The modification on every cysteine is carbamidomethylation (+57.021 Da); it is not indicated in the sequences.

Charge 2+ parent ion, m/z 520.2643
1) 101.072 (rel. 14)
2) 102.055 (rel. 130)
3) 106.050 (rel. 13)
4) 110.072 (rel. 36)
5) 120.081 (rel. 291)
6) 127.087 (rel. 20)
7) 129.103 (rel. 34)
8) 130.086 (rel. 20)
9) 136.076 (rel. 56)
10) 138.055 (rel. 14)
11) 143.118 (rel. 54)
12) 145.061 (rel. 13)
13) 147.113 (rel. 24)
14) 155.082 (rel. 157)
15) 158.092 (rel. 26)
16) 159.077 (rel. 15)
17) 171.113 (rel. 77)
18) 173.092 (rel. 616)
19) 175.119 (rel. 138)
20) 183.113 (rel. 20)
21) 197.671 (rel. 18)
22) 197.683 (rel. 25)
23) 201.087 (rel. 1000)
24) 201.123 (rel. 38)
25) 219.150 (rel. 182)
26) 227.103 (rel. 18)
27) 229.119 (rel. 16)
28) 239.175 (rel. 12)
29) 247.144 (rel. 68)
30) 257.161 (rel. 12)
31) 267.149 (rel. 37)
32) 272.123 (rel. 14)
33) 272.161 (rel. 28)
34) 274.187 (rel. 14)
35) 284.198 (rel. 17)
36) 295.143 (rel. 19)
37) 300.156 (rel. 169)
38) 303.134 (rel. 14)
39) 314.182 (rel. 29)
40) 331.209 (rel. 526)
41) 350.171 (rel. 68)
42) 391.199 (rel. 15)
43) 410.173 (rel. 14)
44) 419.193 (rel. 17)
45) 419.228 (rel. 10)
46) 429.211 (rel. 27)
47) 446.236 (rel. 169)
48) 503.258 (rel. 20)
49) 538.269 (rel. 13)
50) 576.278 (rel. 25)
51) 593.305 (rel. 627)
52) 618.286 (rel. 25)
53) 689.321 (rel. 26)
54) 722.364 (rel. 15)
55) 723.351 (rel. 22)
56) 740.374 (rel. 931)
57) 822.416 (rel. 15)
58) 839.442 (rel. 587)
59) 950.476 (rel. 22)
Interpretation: AEVFFDGVR (0.99)
Mods: none | Formula: C48H70N12O14 | Calculated monoisotopic mass: 1038.5134 Da | Mass error: +0.6 ppm | Intensity explained: 87% | Cleavages seen: 7 of 8 | Source protein: Very long-chain specific acyl-CoA dehydrogenase, mitochondrial (ACADVL, P49748) | Observed mass: 1038.514 Da
Annotation:
1) 101.072 (rel. 14) [?]
2) 102.055 (rel. 130) [Imm-E]
3) 106.050 (rel. 13) [?]
4) 110.072 (rel. 36) [?]
5) 120.081 (rel. 291) [Imm-F]
6) 127.087 (rel. 20) [?]
7) 129.103 (rel. 34) [?]
8) 130.086 (rel. 20) [?]
9) 136.076 (rel. 56) [?]
10) 138.055 (rel. 14) [?]
11) 143.118 (rel. 54) [?]
12) 145.061 (rel. 13) [?]
13) 147.113 (rel. 24) [?]
14) 155.082 (rel. 157) [?]
15) 158.092 (rel. 26) [y1-NH3]
16) 159.077 (rel. 15) [?]
17) 171.113 (rel. 77) [?]
18) 173.092 (rel. 616) [a2]
19) 175.119 (rel. 138) [y1]
20) 183.113 (rel. 20) [?]
21) 197.671 (rel. 18) [?]
22) 197.683 (rel. 25) [?]
23) 201.087 (rel. 1000) [b2]
24) 201.123 (rel. 38) [int(EV-CO)]
25) 219.150 (rel. 182) [int(VF-CO)]
26) 227.103 (rel. 18) [?]
27) 229.119 (rel. 16) [int(EV)]
28) 239.175 (rel. 12) [?]
29) 247.144 (rel. 68) [int(VF)]
30) 257.161 (rel. 12) [y2-NH3]
31) 267.149 (rel. 37) [int(FF-CO)]
32) 272.123 (rel. 14) [int(DGV)]
33) 272.161 (rel. 28) [a3]
34) 274.187 (rel. 14) [y2]
35) 284.198 (rel. 17) [?]
36) 295.143 (rel. 19) [int(FF)]
37) 300.156 (rel. 169) [b3]
38) 303.134 (rel. 14) [?]
39) 314.182 (rel. 29) [y3-NH3]
40) 331.209 (rel. 526) [y3]
41) 350.171 (rel. 68) [?]
42) 391.199 (rel. 15) [?]
43) 410.173 (rel. 14) [int(FFD)]
44) 419.193 (rel. 17) [int(FDGV)]
45) 419.228 (rel. 10) [?]
46) 429.211 (rel. 27) [b4-H2O]
47) 446.236 (rel. 169) [y4]
48) 503.258 (rel. 20) [?]
49) 538.269 (rel. 13) [?]
50) 576.278 (rel. 25) [b5-H2O]
51) 593.305 (rel. 627) [y5]
52) 618.286 (rel. 25) [?]
53) 689.321 (rel. 26) [?]
54) 722.364 (rel. 15) [y6-H2O]
55) 723.351 (rel. 22) [y6-NH3]
56) 740.374 (rel. 931) [y6]
57) 822.416 (rel. 15) [y7-NH3]
58) 839.442 (rel. 587) [y7]
59) 950.476 (rel. 22) [y8-H2O]

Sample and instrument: Sample source (organism): Homo sapiens. Experimental condition: material: saliva; clinical group: healthy; fraction: 3. Acquired with HCD fragmentation.